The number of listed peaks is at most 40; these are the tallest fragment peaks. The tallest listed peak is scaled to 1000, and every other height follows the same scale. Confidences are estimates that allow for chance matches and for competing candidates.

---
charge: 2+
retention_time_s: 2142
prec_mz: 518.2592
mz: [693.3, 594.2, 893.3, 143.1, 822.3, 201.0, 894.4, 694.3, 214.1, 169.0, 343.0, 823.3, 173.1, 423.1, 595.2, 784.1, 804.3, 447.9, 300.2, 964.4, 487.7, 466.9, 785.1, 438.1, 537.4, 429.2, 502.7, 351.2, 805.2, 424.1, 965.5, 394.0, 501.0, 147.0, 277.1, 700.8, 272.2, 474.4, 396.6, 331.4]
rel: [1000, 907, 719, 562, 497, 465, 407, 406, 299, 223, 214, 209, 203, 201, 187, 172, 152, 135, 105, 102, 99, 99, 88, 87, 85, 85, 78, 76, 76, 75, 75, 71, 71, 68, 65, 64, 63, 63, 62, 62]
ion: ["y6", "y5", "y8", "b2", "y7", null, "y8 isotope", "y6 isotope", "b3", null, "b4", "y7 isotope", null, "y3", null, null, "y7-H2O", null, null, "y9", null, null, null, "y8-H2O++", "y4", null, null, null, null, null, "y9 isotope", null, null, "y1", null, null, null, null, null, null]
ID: AAAEVGNFEK 99%
Mods: none
Elemental formula: C45H70N12O16
Calculated monoisotopic mass: 1034.5033 Da
Mass error: +0.6 ppm
Bonds covered: 8 of 9
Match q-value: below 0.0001
Species: Filifactor alocis

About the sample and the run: Sample organism: Filifactor alocis. Sample conditions: material: cells; medium: fastidious anaerobe agar; time: 3 days; extract: tryptic digest (PreOmics iST). Proteolytic enzyme: trypsin. Spectra from Orbitrap Fusion, fragmentation method HCD. Fragment masses are of low resolution, good to about 0.5 m/z.